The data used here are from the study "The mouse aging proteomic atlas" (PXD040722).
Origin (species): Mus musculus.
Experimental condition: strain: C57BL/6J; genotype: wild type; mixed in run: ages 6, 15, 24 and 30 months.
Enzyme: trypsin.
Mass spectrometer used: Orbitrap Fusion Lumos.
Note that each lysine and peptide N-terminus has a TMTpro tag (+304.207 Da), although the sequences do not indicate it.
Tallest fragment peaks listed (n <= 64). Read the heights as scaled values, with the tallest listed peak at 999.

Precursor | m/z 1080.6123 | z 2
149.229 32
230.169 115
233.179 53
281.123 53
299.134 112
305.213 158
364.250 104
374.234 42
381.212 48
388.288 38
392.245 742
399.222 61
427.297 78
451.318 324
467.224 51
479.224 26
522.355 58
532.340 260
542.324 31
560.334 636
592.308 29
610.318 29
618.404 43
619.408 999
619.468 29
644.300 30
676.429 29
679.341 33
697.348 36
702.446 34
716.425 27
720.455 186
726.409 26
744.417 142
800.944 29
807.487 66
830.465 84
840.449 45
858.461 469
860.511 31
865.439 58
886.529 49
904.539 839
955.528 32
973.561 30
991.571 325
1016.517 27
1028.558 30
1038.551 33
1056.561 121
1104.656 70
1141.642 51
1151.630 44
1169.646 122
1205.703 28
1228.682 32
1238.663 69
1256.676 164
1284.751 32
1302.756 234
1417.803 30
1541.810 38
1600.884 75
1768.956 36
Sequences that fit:
1. SPAPSNPTLSPSTPAK | near certain, 99%
PTMs: only the fixed ones | Calculated monoisotopic mass: 2159.2083 Da | Intensity explained: 88% | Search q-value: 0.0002 | Organism: Mus musculus | Observed mass: 2159.210 Da | Order not shown by the fragments: P2-A3, P4-S5
Identified fragments:
PSN-H2O internal: 281.123
PSN internal: 299.134
whole tag: 305.213
a1: 364.250
b1: 392.245
PTLS internal: 399.222
y1: 451.318
PAPSN internal: 467.224
y2: 522.355
a3: 532.340
b3-H2O: 542.324
b3: 560.334
PSNPTL internal: 610.318
y3: 619.408
y4-H2O: 702.446
a5: 716.425
y4: 720.455
b5-H2O: 726.409
b5: 744.417
y13(2+): 800.944
y5: 807.487
a6: 830.465
b6-H2O: 840.449
b6: 858.461
y6-H2O: 886.529
y6: 904.539
y7-H2O: 973.561
y7: 991.571
b8-H2O: 1038.551
b8: 1056.561
y8: 1104.656
b9-H2O: 1151.630
b9: 1169.646
y9: 1205.703
a10: 1228.682
b10-H2O: 1238.663
b10: 1256.676
y10-H2O: 1284.751
y10: 1302.756
b13: 1541.810
y13: 1600.884
y15: 1768.956